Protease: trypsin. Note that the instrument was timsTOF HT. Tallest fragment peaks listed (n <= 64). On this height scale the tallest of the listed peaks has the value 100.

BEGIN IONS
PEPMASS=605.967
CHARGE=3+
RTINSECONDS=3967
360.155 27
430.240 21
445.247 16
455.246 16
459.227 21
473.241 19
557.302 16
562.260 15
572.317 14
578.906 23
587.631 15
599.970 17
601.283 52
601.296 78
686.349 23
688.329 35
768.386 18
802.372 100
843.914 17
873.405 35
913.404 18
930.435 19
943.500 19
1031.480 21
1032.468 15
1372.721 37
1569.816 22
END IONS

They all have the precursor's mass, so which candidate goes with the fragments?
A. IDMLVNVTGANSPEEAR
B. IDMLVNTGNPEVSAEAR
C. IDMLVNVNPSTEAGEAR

Answer: A

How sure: very high, 99%
Matched peaks: b3 (360.16), a4 (445.25), internal DMLV (459.23), b4 (473.24), b5 (572.32), p-H2O³⁺ (599.97), y5 (601.30), b6 (686.35), y6 (688.33), b7-NH3 (768.39), y7 (802.37), y8 (873.41), y9-NH3 (913.40), y9 (930.44), b9 (943.50), y10 (1031.48)